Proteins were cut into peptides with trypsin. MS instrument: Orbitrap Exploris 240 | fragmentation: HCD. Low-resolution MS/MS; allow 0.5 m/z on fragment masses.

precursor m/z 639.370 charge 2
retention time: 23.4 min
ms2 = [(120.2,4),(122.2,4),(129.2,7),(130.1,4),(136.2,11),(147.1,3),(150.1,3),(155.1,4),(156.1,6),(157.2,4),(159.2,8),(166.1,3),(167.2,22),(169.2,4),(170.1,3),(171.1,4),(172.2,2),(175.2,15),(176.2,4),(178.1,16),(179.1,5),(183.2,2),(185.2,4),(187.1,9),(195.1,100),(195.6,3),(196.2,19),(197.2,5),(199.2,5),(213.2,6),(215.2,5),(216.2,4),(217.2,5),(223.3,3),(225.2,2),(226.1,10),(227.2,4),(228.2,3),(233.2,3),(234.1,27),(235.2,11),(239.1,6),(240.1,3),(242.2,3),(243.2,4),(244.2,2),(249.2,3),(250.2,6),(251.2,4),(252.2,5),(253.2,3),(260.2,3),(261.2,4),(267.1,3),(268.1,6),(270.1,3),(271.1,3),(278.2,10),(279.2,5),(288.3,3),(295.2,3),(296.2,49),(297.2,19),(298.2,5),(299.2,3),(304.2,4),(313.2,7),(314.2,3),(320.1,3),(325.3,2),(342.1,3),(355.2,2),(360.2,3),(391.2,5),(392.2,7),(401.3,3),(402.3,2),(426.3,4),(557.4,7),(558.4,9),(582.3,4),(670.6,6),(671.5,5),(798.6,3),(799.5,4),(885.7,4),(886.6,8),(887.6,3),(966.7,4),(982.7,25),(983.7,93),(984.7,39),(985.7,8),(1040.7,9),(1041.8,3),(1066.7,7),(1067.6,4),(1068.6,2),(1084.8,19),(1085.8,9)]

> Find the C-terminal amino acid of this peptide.
It is arginine (R).

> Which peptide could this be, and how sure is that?
GHTPSQIGVILR
Chance of being right: 99%

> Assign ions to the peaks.
- 195.1: b2
- 296.2: b3
- 982.7: y9
- 167.2: a2
- 178.1: b2-NH3
- 175.2: y1
- 278.2: b3-H2O
- 1066.7: y10-NH3
- 557.4: y5
- 670.6: y6
- 268.1: a3
- 885.7: y8
- 1067.6: y10-NH3+i
- 798.6: y7
- 401.3: y3
- 288.3: y2

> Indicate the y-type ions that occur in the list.
y1, y2, y3, y5, y6, y7, y8 and y9.

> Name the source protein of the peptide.
Small ribosomal subunit protein uS15 (551867, A0A7M7R9U0), residues 44 to 55.